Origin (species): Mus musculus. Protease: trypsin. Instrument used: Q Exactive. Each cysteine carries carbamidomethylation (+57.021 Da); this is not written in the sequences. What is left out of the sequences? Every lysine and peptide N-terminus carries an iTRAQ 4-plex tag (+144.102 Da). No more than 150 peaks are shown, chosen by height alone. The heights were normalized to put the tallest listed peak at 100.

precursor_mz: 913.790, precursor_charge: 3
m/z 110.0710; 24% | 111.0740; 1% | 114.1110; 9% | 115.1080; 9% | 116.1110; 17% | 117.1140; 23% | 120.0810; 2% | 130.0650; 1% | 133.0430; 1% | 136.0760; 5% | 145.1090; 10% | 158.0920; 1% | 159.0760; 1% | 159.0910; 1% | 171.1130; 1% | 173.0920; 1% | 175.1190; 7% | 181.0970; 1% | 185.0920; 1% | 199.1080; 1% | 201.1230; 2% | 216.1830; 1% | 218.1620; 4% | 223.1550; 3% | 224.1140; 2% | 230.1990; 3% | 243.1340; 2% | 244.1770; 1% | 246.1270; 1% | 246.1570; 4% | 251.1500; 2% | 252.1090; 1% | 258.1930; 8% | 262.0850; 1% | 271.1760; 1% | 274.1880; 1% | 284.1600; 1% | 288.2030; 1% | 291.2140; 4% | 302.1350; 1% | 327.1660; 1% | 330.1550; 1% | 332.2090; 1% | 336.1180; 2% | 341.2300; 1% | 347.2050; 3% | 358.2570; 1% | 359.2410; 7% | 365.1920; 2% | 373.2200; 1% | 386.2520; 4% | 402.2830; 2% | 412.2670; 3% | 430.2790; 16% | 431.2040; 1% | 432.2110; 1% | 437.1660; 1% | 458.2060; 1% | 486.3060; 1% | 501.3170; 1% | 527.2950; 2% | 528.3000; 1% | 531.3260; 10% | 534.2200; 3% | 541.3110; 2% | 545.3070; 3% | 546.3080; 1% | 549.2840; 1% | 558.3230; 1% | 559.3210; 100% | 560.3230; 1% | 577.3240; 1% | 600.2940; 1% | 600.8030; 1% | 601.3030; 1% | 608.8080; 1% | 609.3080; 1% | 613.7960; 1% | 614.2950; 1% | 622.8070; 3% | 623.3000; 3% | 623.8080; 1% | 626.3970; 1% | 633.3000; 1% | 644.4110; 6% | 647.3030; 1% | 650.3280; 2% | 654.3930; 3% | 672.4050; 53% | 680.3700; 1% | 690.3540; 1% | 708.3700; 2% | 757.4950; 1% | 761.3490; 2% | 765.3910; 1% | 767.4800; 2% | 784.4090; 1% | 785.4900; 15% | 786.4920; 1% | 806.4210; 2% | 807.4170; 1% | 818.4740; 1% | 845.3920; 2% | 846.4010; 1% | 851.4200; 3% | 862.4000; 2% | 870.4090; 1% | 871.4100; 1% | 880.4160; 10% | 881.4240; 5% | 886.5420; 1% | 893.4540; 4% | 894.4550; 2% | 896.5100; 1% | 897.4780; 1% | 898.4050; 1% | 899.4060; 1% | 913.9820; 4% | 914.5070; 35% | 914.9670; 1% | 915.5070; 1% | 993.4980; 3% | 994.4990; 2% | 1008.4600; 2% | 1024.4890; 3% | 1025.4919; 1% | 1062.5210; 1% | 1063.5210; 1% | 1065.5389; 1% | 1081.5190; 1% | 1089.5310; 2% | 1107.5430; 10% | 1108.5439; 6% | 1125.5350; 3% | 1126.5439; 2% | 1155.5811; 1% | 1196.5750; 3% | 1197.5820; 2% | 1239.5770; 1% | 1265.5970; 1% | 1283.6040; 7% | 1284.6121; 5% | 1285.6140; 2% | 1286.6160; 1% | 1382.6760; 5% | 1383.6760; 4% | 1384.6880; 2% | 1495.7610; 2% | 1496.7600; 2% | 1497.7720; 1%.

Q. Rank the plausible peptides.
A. TTPTYGDLNHLVSATMSGVTTCLR
Assignment confidence: 0.99

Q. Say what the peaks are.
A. 175.12 (y1) | 288.20 (y2) | 549.28 (y4) | 650.33 (y5) | 806.42 (y7) | 893.45 (y8) | 1024.49 (y9) | 1125.54 (y10) | 1196.58 (y11) | 1283.60 (y12) | 1382.68 (y13) | 1495.76 (y14) | 246.16 (b1) | 347.21 (b2) | 545.31 (b4) | 708.37 (b5) | 765.39 (b6) | 880.42 (b7) | 993.50 (b8) | 1107.54 (b9) | 622.81 (b10²⁺) | 158.09 (y1-NH3) | 271.18 (y2-NH3) | 431.20 (y3-NH3) | 633.30 (y5-NH3) | 1265.60 (y12-H2O) | 527.30 (b4-H2O) | 690.35 (b5-H2O) | 862.40 (b7-H2O) | 1089.53 (b9-H2O) | 613.80 (b10-H2O²⁺) | 614.30 (b10-NH3²⁺) | 218.16 (a1) | 680.37 (a5) | 336.12 (internal-YGD) | 365.19 (internal-LNH) | 437.17 (internal-TYGD) | 534.22 (internal-PTYGD) | 647.30 (internal-PTYGDL) | 110.07 (imm. H) | 133.04 (imm. C(cam)) | 136.08 (imm. Y) | 145.11 (tag ion) | 114.11 (tag reporter) | 115.11 (tag reporter) | 116.11 (tag reporter) | 117.11 (tag reporter) | 111.07 (imm. H 13C) | 546.31 (b4 13C) | 807.42 (y7 13C) | 881.42 (b7 13C) | 894.46 (y8 13C) | 994.50 (b8 13C) | 1025.49 (y9 13C) | 1108.54 (b9 13C) | 1126.54 (y10 13C) | 1197.58 (y11 13C) | 1284.61 (y12 13C) | 1285.61 (y12 13C2) | 1286.62 (y12 13C3) | 1383.68 (y13 13C) | 1384.69 (y13 13C2) | 1496.76 (y14 13C) | 1497.77 (y14 13C2)

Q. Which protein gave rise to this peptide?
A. Tubulin beta-4A chain (Tubb4a, Q9D6F9), residues 218 to 241; number of other genes with the same peptide: 4.

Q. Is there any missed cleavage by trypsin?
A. No.

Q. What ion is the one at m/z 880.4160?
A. At m/z 880.4160: b7, corresponding to the first 7 residues (TTPTYGD), charge 1+.